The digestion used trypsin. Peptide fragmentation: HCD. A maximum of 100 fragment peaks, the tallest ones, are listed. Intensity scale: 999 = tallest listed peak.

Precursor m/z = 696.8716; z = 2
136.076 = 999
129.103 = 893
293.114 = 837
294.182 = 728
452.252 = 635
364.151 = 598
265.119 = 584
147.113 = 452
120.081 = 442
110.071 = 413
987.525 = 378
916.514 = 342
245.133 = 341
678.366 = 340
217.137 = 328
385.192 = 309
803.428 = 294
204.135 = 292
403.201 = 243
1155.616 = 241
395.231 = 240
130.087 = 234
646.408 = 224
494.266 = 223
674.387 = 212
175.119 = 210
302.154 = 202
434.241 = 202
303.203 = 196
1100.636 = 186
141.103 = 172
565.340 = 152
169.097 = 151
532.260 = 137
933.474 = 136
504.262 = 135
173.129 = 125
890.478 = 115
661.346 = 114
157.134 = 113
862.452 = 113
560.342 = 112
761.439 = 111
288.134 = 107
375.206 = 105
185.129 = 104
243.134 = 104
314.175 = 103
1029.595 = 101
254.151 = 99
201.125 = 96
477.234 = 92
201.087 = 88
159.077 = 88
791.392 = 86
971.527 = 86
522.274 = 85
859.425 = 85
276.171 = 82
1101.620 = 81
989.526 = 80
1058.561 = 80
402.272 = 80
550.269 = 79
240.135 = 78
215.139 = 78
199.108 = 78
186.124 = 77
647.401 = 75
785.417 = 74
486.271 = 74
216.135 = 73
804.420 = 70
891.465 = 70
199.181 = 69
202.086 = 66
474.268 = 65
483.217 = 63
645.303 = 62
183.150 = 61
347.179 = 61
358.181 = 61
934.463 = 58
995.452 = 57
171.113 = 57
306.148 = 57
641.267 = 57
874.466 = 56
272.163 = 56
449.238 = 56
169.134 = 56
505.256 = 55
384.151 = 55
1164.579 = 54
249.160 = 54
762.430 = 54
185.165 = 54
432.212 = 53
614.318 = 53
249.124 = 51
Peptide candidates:
1) YEALLENGTVVGK (0.99)
Mods: none | Calculated mass: 1391.7296 Da | Precursor error: -0.7 ppm | Matched intensity: 39% | Bonds covered: 10 of 12 | Neutral mass: 1391.729 Da | Order taken from the database: Y1-E2, G8-T9
Matched peaks: y1 147.113, y2 204.135, y3 303.203, y4 402.272, y6 560.342, y7 674.387, y8 803.428, y9 916.514, y10 1029.595, y11 1100.636, b2 293.114, b3 364.151, b4 477.234, y1-H2O 129.103, y1-NH3 130.087, y2-H2O 186.124, y6-NH3++ 272.163, y8-H2O 785.417, a2 265.119, a4 449.238, internal EAL 314.175, Imm-Y 136.076